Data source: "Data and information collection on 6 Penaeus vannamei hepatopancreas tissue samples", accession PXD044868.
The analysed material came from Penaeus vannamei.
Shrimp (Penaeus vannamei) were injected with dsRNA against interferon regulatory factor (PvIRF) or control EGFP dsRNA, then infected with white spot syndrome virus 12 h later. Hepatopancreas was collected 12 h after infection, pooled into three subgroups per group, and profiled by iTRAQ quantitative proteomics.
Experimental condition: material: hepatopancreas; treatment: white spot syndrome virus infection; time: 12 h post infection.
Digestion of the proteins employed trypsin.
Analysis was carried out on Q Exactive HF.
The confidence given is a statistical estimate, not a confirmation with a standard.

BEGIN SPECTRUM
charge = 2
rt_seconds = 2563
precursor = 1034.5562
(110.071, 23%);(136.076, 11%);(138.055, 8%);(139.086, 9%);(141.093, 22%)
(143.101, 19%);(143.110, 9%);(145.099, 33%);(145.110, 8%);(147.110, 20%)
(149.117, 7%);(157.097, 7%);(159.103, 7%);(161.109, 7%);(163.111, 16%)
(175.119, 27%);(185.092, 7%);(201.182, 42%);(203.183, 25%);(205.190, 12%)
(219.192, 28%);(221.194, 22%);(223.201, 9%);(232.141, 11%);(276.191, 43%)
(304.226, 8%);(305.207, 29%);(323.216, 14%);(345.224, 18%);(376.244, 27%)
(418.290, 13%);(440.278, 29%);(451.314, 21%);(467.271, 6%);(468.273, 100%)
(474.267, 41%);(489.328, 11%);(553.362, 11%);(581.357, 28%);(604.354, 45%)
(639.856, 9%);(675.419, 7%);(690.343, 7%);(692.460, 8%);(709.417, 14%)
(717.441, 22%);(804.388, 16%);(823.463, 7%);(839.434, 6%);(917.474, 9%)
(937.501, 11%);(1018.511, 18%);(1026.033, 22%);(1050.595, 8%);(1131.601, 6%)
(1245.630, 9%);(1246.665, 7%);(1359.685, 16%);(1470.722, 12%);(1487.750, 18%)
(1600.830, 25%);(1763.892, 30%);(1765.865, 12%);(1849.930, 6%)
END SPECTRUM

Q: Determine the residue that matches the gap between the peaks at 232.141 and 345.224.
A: Delta = 113.083; match: leucine or isoleucine (L/I) (residue mass 113.084).

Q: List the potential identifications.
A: [+304.2054]-YIQNNLTINTDEIGR (99%)

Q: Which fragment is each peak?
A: y1 (175.12); y2 (232.14); y3 (345.22); y4 (474.27); y6 (690.34); y7 (804.39); y8 (917.47); y9 (1018.51); y10 (1131.60); y11 (1245.63); y12 (1359.69); y13 (1487.75); y14 (1600.83); b1 (468.27); b2 (581.36); b3 (709.42); b4 (823.46); b5 (937.50); b6 (1050.60); y13-NH3 (1470.72); a1 (440.28); a2 (553.36); prec-NH3++ (1026.03); Imm-Y (136.08)

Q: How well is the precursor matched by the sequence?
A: The expected m/z is 1034.5524, making the error +3.6 ppm.